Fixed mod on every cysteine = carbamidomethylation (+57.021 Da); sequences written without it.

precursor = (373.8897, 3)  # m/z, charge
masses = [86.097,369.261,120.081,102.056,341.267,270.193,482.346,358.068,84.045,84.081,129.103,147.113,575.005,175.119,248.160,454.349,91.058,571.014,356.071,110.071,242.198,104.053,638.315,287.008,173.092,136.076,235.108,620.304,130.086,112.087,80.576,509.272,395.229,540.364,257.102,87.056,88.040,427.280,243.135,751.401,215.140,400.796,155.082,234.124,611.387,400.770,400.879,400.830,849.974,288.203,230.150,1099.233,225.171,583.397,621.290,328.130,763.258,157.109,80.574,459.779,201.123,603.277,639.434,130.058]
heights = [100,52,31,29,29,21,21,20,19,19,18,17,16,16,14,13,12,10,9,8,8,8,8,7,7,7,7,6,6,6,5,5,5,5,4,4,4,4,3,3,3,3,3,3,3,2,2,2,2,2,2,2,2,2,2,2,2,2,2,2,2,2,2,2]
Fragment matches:
| m/z | ion |
|---|---|
| 147.113 | y1 |
| 248.160 | y2 |
| 395.229 | y3 |
| 509.272 | y4 |
| 638.315 | y5 |
| 751.401 | y6 |
| 270.193 | b2 |
| 369.261 | b3 |
| 482.346 | b4 |
| 611.387 | b5 |
| 129.103 | y1-H2O |
| 130.086 | y1-NH3 |
| 230.150 | y2-H2O |
| 620.304 | y5-H2O |
| 621.290 | y5-NH3 |
| 242.198 | a2 |
| 341.267 | a3 |
| 454.349 | a4 |
| 583.397 | a5 |
| 215.140 | int LE-CO |
| 243.135 | int LE |
| 84.045 | immonium E-H2O |
| 84.081 | immonium K-NH3 |
| 86.097 | immonium L/I |
| 87.056 | immonium N |
| 102.056 | immonium E |
| 112.087 | immonium R-NH3 |
| 120.081 | immonium F |
Putative IDs: {"RLVLENFTK": "high"}
Calculated mass: 1118.6448 Da | Precursor mass error: +2.2 ppm | Matched intensity: 70% | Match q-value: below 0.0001 | Protein's organism: Schistosoma mansoni | Precursor neutral mass: 1118.647 Da

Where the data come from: The sample was obtained from Schistosoma mansoni. Adult worms perfused from mice at 45 days, fixed in RNAlater, microdissected; sonicated, RapiGest denaturation, reduction/alkylation, trypsin digestion; nano-LC-MS/MS DDA on Q Exactive HF, Orbitrap Fusion (CID/HCD) or Q Exactive (geLC). Enzyme: trypsin.